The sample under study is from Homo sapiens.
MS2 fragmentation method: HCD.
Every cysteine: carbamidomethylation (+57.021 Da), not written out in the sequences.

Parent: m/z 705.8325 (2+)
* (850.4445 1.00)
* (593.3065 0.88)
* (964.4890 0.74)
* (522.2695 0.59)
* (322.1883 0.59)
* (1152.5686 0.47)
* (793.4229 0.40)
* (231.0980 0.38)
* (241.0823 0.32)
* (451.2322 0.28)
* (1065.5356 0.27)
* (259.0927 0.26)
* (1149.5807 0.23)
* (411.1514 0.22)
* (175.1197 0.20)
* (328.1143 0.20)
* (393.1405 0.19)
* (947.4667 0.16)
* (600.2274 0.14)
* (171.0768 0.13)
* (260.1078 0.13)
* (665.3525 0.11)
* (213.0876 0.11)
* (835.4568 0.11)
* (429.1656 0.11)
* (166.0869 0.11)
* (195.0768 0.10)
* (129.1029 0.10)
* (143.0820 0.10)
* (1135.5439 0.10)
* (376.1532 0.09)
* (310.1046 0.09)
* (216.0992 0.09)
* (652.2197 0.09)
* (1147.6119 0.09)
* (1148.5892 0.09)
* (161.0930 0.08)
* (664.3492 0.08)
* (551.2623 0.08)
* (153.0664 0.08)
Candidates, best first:
1. EESTNGSLAAEFR	99%
Modifications: none | Chemical formula: C58H91N17O24 | Organism: Homo sapiens | Neutral mass: 1409.650 Da
Marked peaks:
* (850.4445 1.00) (y8)
* (593.3065 0.88) (y5)
* (964.4890 0.74) (y9)
* (522.2695 0.59) (y4)
* (322.1883 0.59) (y2)
* (1152.5686 0.47) (y11)
* (793.4229 0.40) (y7)
* (231.0980 0.38) (a2)
* (241.0823 0.32) (b2-H2O)
* (451.2322 0.28) (y3)
* (1065.5356 0.27) (y10)
* (259.0927 0.26) (b2)
* (1149.5807 0.23) (?)
* (411.1514 0.22) (?)
* (175.1197 0.20) (y1)
* (328.1143 0.20) (b3-H2O)
* (393.1405 0.19) (?)
* (947.4667 0.16) (y9-NH3)
* (600.2274 0.14) (b6-H2O)
* (171.0768 0.13) (?)
* (260.1078 0.13) (?)
* (665.3525 0.11) (?)
* (213.0876 0.11) (?)
* (835.4568 0.11) (?)
* (429.1656 0.11) (b4-H2O)
* (166.0869 0.11) (?)
* (195.0768 0.10) (?)
* (129.1029 0.10) (?)
* (143.0820 0.10) (int. AA)
* (1135.5439 0.10) (y11-NH3)
* (376.1532 0.09) (?)
* (310.1046 0.09) (?)
* (216.0992 0.09) (int. TN)
* (652.2197 0.09) (?)
* (1147.6119 0.09) (?)
* (1148.5892 0.09) (?)
* (161.0930 0.08) (?)
* (664.3492 0.08) (?)
* (551.2623 0.08) (?)
* (153.0664 0.08) (?)